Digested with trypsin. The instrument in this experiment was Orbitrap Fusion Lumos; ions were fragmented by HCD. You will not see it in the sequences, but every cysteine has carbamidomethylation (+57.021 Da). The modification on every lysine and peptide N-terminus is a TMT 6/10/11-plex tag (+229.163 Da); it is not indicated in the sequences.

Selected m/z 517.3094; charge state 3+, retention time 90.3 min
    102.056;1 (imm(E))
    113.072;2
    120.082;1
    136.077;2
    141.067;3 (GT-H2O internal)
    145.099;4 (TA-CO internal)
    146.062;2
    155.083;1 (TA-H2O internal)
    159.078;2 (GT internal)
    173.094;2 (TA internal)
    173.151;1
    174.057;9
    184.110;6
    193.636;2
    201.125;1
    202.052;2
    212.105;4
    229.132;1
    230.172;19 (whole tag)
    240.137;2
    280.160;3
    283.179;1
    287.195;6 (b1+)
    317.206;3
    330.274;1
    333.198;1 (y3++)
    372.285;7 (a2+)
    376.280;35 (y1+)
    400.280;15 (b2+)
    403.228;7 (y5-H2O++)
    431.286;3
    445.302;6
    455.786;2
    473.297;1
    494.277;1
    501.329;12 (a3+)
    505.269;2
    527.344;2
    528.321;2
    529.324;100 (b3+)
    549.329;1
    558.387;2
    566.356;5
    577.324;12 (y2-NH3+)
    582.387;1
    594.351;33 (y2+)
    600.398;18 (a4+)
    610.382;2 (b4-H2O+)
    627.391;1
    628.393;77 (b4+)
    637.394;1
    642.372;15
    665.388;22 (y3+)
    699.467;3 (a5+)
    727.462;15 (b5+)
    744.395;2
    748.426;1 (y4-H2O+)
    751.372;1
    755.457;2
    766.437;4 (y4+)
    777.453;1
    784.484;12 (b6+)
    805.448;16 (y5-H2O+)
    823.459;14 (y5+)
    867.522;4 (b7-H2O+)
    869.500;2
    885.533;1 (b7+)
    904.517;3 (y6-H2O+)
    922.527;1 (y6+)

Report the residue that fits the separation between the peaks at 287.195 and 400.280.
The gap is 113.085, which matches leucine or isoleucine (L/I), residue mass 113.084.

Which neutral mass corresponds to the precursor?
Applying (m/z − 1.00728) × 3 yields 1548.906 Da.

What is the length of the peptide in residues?
Length: 10 residues.

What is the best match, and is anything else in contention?
GIEVVGTAW[Dioxidation]K
Probability correct: 0.90